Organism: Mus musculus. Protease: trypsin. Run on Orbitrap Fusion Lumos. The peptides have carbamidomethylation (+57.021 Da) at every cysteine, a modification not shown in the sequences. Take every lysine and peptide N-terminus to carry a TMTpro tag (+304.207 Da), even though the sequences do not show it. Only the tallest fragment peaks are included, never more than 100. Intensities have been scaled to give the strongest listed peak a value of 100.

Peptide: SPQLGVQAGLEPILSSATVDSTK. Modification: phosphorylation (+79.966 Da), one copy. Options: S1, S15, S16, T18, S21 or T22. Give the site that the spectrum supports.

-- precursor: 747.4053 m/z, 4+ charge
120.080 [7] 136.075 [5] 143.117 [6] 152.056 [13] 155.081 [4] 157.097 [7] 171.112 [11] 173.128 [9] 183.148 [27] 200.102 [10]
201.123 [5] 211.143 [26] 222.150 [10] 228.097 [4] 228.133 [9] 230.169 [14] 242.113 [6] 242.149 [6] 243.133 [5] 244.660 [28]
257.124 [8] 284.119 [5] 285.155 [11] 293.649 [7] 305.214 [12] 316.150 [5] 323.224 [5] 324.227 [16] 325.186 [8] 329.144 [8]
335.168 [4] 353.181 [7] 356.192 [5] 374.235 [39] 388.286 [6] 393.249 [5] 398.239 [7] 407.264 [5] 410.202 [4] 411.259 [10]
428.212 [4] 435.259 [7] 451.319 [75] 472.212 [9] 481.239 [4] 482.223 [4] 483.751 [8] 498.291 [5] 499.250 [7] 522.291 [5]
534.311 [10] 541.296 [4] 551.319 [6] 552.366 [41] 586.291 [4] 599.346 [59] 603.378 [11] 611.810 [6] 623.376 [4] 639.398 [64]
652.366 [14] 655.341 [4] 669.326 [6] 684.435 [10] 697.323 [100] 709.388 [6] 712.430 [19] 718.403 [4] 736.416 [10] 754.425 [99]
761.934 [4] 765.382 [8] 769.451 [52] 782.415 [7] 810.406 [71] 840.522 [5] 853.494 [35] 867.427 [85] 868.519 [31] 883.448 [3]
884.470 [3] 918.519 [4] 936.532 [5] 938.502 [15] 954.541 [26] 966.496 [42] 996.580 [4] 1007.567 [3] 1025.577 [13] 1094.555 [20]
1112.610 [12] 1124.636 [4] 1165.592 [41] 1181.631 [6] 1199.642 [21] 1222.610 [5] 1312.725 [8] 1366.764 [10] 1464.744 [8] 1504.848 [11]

When tested against b3 at 697.323, b4 at 810.406 and b5 at 867.427, the placement at S1 holds and the placement at S15 does not. For b3 at 697.323, b4 at 810.406 and b5 at 867.427, S1 gives a match and placement on S16 gives none. Putting the modification on S1 matches b3 at 697.323, b4 at 810.406 and b5 at 867.427; putting it on T18 does not. The site is S1, and the peptide is written S[+79.9663]PQLGVQAGLEPILSSATVDSTK.

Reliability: very strong, 99%
Explained peaks: int LG-CO = 143.117 | int GV = 157.097 | int LG = 171.112 | int LS-CO = 173.128 | int PI-CO = 183.148 | int QA = 200.102 | int LS = 201.123 | int PI = 211.143 | int VQ = 228.133 | int QL = 242.149 | int LE = 243.133 | int QAG = 257.124 | int GVQ = 285.155 | intact tag = 305.214 | int TVD = 316.150 | int PIL = 324.227 | int GVQA = 356.192 | int QLGV = 398.239 | int PILS = 411.259 | y1 = 451.319 | b1 = 472.212 | int PILSS = 498.291 | y2 = 552.366 | b3-H3PO4 = 599.346 | y3 = 639.398 | a3 = 669.326 | b3 = 697.323 | b4-H3PO4 = 712.430 | y4-H2O = 736.416 | y4 = 754.425 | y12^2 = 761.934 | b5-H3PO4 = 769.451 | a4 = 782.415 | b4 = 810.406 | y5 = 853.494 | b5 = 867.427 | b6-H3PO4 = 868.519 | y6-H2O = 936.532 | a6 = 938.502 | y6 = 954.541 | b6 = 966.496 | b7-H3PO4 = 996.580 | y7-H2O = 1007.567 | y7 = 1025.577 | b7 = 1094.555 | y8 = 1112.610 | b9-H3PO4 = 1124.636 | b8 = 1165.592 | y9-H2O = 1181.631 | y9 = 1199.642 | b9 = 1222.610 | y10 = 1312.725 | b11-H3PO4 = 1366.764 | b11 = 1464.744 | y12-H2O = 1504.848